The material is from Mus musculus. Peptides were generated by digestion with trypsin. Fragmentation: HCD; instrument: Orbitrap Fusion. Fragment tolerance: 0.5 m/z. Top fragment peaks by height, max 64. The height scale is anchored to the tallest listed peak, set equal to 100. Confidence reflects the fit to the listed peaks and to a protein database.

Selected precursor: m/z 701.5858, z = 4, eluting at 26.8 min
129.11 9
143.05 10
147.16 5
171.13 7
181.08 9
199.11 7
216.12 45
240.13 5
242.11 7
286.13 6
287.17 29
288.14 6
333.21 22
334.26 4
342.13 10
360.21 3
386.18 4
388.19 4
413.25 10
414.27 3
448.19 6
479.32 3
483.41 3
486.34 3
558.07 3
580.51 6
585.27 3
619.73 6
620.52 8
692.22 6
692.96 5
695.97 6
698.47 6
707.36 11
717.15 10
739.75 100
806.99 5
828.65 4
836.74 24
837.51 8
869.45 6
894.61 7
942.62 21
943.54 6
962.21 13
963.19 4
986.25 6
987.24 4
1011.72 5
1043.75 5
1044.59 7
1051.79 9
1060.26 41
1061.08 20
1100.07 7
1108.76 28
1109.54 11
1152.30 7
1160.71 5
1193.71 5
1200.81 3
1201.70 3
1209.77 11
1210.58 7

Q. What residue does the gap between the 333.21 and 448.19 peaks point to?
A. Measured gap 114.98 versus residue mass 115.03: a match to aspartate (D).

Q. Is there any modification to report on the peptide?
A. No reportable modification.

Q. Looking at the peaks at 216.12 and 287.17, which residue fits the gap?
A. Taking the difference yields 71.05, in agreement with alanine (A), residue mass 71.04.

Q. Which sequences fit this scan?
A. SQAVDSPPVSVNHYSANSHQHIDWK (0.99)

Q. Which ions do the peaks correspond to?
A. 129.11 y1-H2O+, 147.16 y1+, 199.11 b2-NH3+, 216.12 b2+, 287.17 b3+, 333.21 y2+, 386.18 b4+, 448.19 y3+, 698.47 y5+, 707.36 y18+++, 739.75 y19+++, 962.21 y16++, 1011.72 y17++, 1060.26 y18++, 1108.76 y19++, 1152.30 y20++, 1209.77 y21++